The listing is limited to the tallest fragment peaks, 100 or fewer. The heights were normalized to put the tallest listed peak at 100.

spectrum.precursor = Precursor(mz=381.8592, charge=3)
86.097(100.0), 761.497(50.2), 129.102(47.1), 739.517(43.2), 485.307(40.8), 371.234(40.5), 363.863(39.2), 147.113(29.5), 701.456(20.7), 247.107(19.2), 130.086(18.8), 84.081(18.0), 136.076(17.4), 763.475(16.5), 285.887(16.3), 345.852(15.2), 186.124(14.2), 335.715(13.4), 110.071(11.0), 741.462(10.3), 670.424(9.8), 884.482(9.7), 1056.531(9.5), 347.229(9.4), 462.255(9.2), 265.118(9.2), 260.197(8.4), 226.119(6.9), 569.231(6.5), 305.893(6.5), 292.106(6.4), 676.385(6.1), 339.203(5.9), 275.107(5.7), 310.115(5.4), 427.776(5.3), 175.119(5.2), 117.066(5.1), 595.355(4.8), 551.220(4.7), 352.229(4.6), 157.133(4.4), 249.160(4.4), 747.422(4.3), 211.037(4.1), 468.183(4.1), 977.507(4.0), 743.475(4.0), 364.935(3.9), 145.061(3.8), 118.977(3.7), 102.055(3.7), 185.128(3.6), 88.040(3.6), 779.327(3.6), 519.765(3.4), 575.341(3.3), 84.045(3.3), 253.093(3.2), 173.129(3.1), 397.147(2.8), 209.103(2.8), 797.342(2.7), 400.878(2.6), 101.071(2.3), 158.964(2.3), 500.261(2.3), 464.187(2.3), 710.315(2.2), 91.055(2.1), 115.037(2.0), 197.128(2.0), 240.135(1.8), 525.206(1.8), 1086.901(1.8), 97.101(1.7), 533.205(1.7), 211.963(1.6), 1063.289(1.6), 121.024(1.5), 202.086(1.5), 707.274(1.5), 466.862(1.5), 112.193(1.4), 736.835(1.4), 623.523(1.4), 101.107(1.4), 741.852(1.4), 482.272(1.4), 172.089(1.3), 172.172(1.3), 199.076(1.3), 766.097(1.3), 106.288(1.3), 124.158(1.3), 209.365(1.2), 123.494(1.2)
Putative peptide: SGDHATLDSIK - very strong
Molecular formula: C47H78N14O19
Monoisotopic mass: 1142.5568 Da
Explained intensity: 39%
Protein match: Uncharacterized protein (NVIE_017410, A0A060HKK3)
Protein positions: 146-156
Species: Nitrososphaera viennensis
Observed mass: 1142.556 Da
Residues the ladder does not order: none
Peak identities: 147.113 (y1 +K), 260.197 (y2 +I), 347.229 (y3 +S), 462.255 (y4 +D), 575.341 (y5 +L), 676.385 (y6 +T), 747.422 (y7 +A), 884.482 (y8 +H), 500.261 (y9^2 +D), 1056.531 (y10 +G), 145.061 (b2 +SG), 397.147 (b4 +DH), 199.076 (b4^2), 468.183 (b5 +A), 569.231 (b6 +T), 797.342 (b8 +LD), 129.102 (y1-H2O), 130.086 (y1-NH3), 519.765 (y10-H2O^2), 551.220 (b6-H2O), 779.327 (b8-H2O), 117.066 (a2), 310.115 (GDH internal), 84.081 (K-NH3 immonium), 86.097 (L/I immonium), 88.040 (D immonium), 101.107 (K immonium), 110.071 (H immonium)

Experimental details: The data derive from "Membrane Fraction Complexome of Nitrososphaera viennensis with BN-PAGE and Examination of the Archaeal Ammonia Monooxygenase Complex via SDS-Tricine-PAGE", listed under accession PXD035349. The analysed material came from Nitrososphaera viennensis EN76. Conditions of this sample: strain: EN76; material: membrane fraction; medium: freshwater medium with ammonium chloride and pyruvate; setting: continuous bioreactor culture; extract: n-dodecyl-beta-D-maltoside solubilised membrane proteins, gel bands. The peptides result from digestion with trypsin. The data come from Q Exactive HF. Fragment m/z values are singly charged equivalents where a charge could be assigned, and as recorded otherwise.